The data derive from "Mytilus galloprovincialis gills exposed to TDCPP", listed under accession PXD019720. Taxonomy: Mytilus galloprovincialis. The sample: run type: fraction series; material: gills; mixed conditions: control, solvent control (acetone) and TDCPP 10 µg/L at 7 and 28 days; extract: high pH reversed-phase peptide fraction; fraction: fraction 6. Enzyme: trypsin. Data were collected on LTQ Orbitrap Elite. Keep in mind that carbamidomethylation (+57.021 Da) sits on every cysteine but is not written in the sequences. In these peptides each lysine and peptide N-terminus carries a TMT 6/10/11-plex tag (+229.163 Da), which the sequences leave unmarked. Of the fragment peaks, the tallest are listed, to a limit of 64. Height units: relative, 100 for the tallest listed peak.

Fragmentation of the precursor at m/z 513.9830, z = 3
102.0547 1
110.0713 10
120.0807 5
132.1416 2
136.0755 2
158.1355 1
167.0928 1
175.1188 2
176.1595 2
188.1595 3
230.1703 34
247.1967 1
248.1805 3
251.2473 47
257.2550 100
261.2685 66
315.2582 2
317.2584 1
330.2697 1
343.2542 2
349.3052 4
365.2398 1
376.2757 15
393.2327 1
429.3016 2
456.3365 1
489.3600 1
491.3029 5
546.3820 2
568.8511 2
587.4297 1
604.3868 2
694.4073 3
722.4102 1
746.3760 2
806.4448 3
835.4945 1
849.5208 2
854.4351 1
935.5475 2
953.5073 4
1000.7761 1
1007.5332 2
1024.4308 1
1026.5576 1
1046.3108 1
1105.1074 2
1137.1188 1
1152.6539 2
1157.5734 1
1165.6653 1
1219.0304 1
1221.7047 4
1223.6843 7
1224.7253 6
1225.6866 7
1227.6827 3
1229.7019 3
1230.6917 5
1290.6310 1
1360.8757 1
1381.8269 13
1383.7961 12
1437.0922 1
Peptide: KFDSIDK (probable)
PTMs: only the fixed ones
Chemical formula: C62[13C]12H121N12[15N]3O19
Monoisotopic mass: 1538.9277 Da
Precursor mass error: -0.3 ppm
Explained intensity: 17%
Bond coverage: 6 of 6
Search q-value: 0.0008
Measured neutral mass: 1538.927 Da
Stretches of unproven order: none
Labelled peaks:
120.0807 imm. F
230.1703 whole tag
376.2757 y1
491.3029 y2
587.4297 b1
604.3868 y3
806.4448 y5
849.5208 b3
953.5073 y6